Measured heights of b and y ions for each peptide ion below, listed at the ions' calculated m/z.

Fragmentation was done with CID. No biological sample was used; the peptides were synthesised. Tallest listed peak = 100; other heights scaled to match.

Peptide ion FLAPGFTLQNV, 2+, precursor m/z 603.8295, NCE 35
232.129 3 y2
261.160 25 b2
332.197 44 b3
360.188 3 y3
429.250 1 b4
473.272 7 y4
486.271 3 b5
574.320 46 y5
633.340 47 b6
721.388 1 y6
734.387 5 b7
778.409 1 y7
847.471 3 b8
875.462 100 y8
946.499 1 y9
975.530 7 b9
1059.583 1 y10
1089.573 1 b10

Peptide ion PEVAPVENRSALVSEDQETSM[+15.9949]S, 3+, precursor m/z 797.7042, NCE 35
227.103 2 b2
253.085 7 y2
326.171 12 b3
340.117 9 y3
397.208 16 b4
441.165 15 y4
494.261 3 b5
496.762 7 b9^2
570.208 9 y5
575.796 29 b11^2
593.329 6 b6
632.338 43 b12^2
698.266 14 y6
722.372 16 b7
725.388 43 b14^2
778.349 16 y14^2
789.910 58 b15^2
813.293 11 y7
835.370 7 y15^2
836.415 6 b8
847.423 24 b16^2
899.892 6 y16^2
942.336 14 y8
949.426 4 y17^2
992.516 4 b9
997.952 8 y18^2
1029.368 100 y9
1033.471 5 y19^2
1079.548 6 b10
1083.005 5 y20^2
1128.436 13 y10
1147.526 2 y21^2
1150.585 2 b11
1241.520 7 y11
1263.669 1 b12
1312.557 2 y12
1362.738 1 b13
1399.589 1 y13
1449.770 1 b14
1555.690 1 y14
1578.812 1 b15
1669.733 1 y15

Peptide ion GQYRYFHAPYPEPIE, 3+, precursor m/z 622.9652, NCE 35
261.145 1 y2
349.151 1 b3
358.197 18 y3
408.195 1 b6^2
476.725 1 b7^2
487.240 1 y4
505.252 1 b4
512.243 1 b8^2
560.770 1 b9^2
584.293 8 y5
600.290 2 y10^2
642.301 25 b10^2
681.822 1 y11^2
690.828 2 b11^2
747.356 1 y6
755.349 74 b12^2
759.872 1 y12^2
803.875 15 b13^2
815.383 1 b6
841.404 1 y13^2
844.409 1 y7
860.418 100 b14^2
905.433 1 y14^2
915.446 1 y8
952.442 1 b7
1023.480 1 b8
1120.532 1 b9
1283.596 1 b10
1380.648 1 b11

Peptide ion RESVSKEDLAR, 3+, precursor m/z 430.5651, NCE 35
175.119 15 y1
180.124 1 y3^2
187.095 1 b3^2
236.629 1 b4^2
237.637 1 y4^2
246.156 26 y2
280.145 2 b5^2
286.151 6 b2
302.158 2 y5^2
344.193 1 b6^2
359.240 50 y3
366.206 17 y6^2
373.183 9 b3
408.714 50 b7^2
409.722 22 y7^2
459.256 1 y8^2
466.228 36 b8^2
472.251 52 b4
474.267 77 y4
502.772 7 y9^2
522.770 5 b9^2
558.288 9 b10^2
559.283 76 b5
567.293 4 y10^2
603.310 100 y5
687.378 28 b6
731.405 6 y6
816.421 1 b7
818.437 4 y7
917.505 1 y8
931.448 1 b8
1004.537 1 y9

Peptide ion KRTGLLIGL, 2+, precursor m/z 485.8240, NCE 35
189.123 13 y2
278.682 1 b5^2
285.203 6 b2
302.207 12 y3
335.224 11 b6^2
386.251 1 b3
391.766 100 b7^2
415.292 2 y4
420.277 23 b8^2
443.272 1 b4
528.376 1 y5
556.357 12 b5
585.397 1 y6
669.441 47 b6
686.445 2 y7
782.525 26 b7
839.546 6 b8
842.546 3 y8

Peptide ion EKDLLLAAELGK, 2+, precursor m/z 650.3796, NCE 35
204.134 5 y2
258.145 6 b2
294.671 1 y6^2
317.218 11 y3
351.213 1 y7^2
373.172 9 b3
392.234 1 b7^2
427.753 1 b8^2
446.261 13 y4
486.256 8 b4
492.274 1 b9^2
517.298 38 y5
577.327 3 b11^2
585.858 29 y11^2
588.335 73 y6
599.340 13 b5
701.419 100 y7
712.424 13 b6
783.461 12 b7
814.503 56 y8
854.498 8 b8
927.587 27 y9
983.541 9 b9
1042.614 61 y10
1096.625 7 b10
1153.646 5 b11
1170.709 1 y11

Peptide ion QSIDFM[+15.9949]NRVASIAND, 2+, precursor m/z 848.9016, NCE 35
248.088 6 y2
319.125 40 y3
329.182 5 b3
423.227 3 y8^2
432.209 14 y4
444.209 9 b4
480.249 3 y9^2
504.732 2 b8^2
519.241 40 y5
554.266 3 b9^2
589.785 11 b10^2
590.278 28 y6
591.277 7 b5
627.301 10 y11^2
633.301 21 b11^2
684.814 13 y12^2
689.346 43 y7
689.843 43 b12^2
725.361 75 b13^2
738.313 10 b6
741.356 29 y13^2
782.383 100 b14^2
852.356 1 b7
959.490 10 y9
1008.457 10 b8
1106.526 12 y10
1107.525 49 b9
1178.562 89 b10
1253.594 24 y11
1265.594 21 b11
1368.621 19 y12
1378.678 74 b12
1449.715 17 b13
1481.705 3 y13

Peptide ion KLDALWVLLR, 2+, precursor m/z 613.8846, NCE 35
175.119 2 y1
242.186 7 b2
271.171 2 b5^2
288.203 7 y2
357.213 16 b3
400.263 3 y6^2
401.287 16 y3
413.745 1 b7^2
428.250 6 b4
470.287 3 b8^2
493.295 1 y8^2
500.355 33 y4
541.334 23 b5
549.837 1 y9^2
686.435 88 y5
727.414 12 b6
799.519 38 y6
826.482 11 b7
870.556 49 y7
939.566 8 b8
985.583 100 y8
1052.650 9 b9
1098.667 71 y9

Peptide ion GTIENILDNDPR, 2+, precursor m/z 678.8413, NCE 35
272.160 59 b3
272.172 59 y2
365.180 1 y6^2
387.199 15 y3
401.203 9 b4
501.242 25 y4
515.246 5 b5
543.265 6 y9^2
599.807 15 y10^2
616.269 76 y5
628.330 35 b6
650.331 22 y11^2
729.353 100 y6
741.414 18 b7
842.437 16 y7
856.441 15 b8
956.480 37 y8
970.484 16 b9
1085.511 66 b10
1085.522 66 y9
1182.564 1 b11
1198.606 1 y10

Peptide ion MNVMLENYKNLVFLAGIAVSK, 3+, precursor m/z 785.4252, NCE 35
234.145 4 y2
246.091 1 b2
259.171 1 y5^2
323.200 1 y7^2
333.213 15 y3
345.159 4 b3
404.250 10 y4
453.276 3 y9^2
476.200 2 b4
502.811 1 y10^2
517.334 13 y5
559.353 1 y11^2
562.267 1 b9^2
574.356 96 y6
589.284 5 b5
616.374 1 y12^2
619.289 4 b10^2
645.393 49 y7
675.831 29 b11^2
680.422 2 y13^2
718.326 12 b6
725.365 40 b12^2
758.477 25 y8
761.953 3 y14^2
798.899 10 b13^2
818.975 2 y15^2
855.441 53 b14^2
883.496 8 y16^2
890.960 100 b15^2
905.545 67 y9
919.471 30 b16^2
940.038 6 y17^2
976.013 14 b17^2
995.432 5 b8
1004.614 13 y10
1005.558 15 y18^2
1011.531 72 b18^2
1055.092 7 y19^2
1061.065 40 b19^2
1104.581 12 b20^2
1112.114 1 y20^2
1117.698 1 y11
1123.527 2 b9
1231.741 1 y12
1237.570 2 b10
1350.654 2 b11
1359.836 1 y13
1449.723 5 b12
1522.899 1 y14
1596.791 1 b13
1780.912 1 b15
1837.934 1 b16

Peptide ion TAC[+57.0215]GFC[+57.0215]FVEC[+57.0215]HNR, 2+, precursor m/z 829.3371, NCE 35
289.162 7 y2
333.123 2 b3
390.144 2 b4
426.221 14 y3
481.219 1 y7^2
537.213 6 b5
561.234 6 y8^2
586.251 49 y4
634.769 7 y9^2
663.279 22 y10^2
685.260 1 b11^2
697.243 8 b6
715.294 74 y5
742.281 3 b12^2
743.295 100 y11^2
778.813 19 y12^2
814.362 36 y6
844.312 2 b7
943.380 8 b8
961.431 43 y7
1072.423 8 b9
1121.462 63 y8
1232.453 3 b10
1268.530 14 y9
1325.551 29 y10
1369.512 12 b11
1483.555 7 b12
1485.582 4 y11
1556.619 1 y12